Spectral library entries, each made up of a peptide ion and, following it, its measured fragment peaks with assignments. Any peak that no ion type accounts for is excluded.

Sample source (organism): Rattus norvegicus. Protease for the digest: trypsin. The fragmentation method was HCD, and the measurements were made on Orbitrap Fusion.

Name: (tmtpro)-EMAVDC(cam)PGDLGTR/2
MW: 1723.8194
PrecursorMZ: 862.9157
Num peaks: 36
158.092 61 y1-NH3
171.113 19 internal AV
175.119 138 y1
259.140 35 y2-NH3
270.108 86 internal PGD
305.214 63 tag ion
316.162 40 y3-NH3
333.187 62 y3
383.192 39 internal PGDL
406.261 69 a1
428.261 24 y4-H2O
429.245 77 y4-NH3
430.139 39 internal DC(cam)PG
434.256 278 b1
440.214 24 internal PGDLG
446.271 999 y4
537.302 27 a2
561.298 32 y5
565.297 154 b2
608.339 19 a3
618.320 25 y6
636.334 179 b3
698.346 26 y7-NH3
715.373 112 y7
735.403 86 b4
850.428 173 b5
857.393 58 y8-H2O
858.378 50 y8-NH3
875.403 638 y8
982.463 30 a6
990.428 44 y9
1010.457 39 b6
1089.496 20 y10
1160.531 39 y11
1279.561 27 b9
1291.574 54 y12
Match confidence: firm, 99%

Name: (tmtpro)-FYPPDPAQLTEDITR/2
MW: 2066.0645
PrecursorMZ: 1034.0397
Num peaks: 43
120.081 17 immonium F
136.076 18 immonium Y
141.102 13 internal PA-CO
158.092 22 y1-NH3
169.097 17 internal PA
175.119 109 y1
213.087 18 internal PD
215.139 13 internal LT
259.140 29 y2-NH3
276.166 23 y2
297.155 101 internal PAQ
305.214 150 tag ion
310.139 66 internal PPD
346.124 24 internal TED
389.250 254 y3
410.239 28 internal PAQL
424.287 350 a1
452.282 724 b1
459.207 11 internal LTED
478.229 15 internal PPDPA
487.251 19 y4-NH3
504.277 99 y4
509.235 12 internal PDPAQ
587.351 185 a2
606.288 23 internal PPDPAQ
615.346 282 b2
622.320 16 internal PDPAQL
633.320 17 y5
640.329 16 internal PAQLTE
712.398 16 b3
726.870 24 y13++
734.367 42 y6
847.451 39 y7
924.478 75 b5
958.482 14 y8-NH3
975.509 12 y8
1046.547 13 y9
1125.589 45 y10-H2O
1143.599 999 y10
1258.628 22 y11
1355.678 33 y12
1452.731 87 y13
1615.792 23 y14
Match confidence: firm, 99%

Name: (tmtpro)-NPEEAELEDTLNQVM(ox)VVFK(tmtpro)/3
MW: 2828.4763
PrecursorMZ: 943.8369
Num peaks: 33
197.128 33 internal TL-H2O
199.108 47 internal PE-CO
201.087 105 internal EA
215.139 54 internal TL
217.082 47 internal DT
227.103 86 internal PE
243.109 66 internal NQ
243.134 86 internal EL
305.214 198 tag ion
312.119 40 internal EEA-H2O
330.129 34 internal EEA
356.145 126 internal PEE
358.160 49 internal LED
391.262 166 a1
419.257 999 b1
427.182 78 internal PEEA
451.319 336 y1
556.225 91 internal PEEAE
598.388 759 y2
617.357 35 a3
645.352 256 b3
669.309 43 internal PEEAEL
697.456 161 y3
774.395 375 b4
796.525 85 y4
845.432 228 b5
879.562 40 y5-CH4SO
974.474 485 b6
978.630 77 y6-CH4SO
1087.558 175 b7
1216.600 82 b8
1331.628 68 b9
1414.663 38 b10-H2O
Match confidence: firm, 99%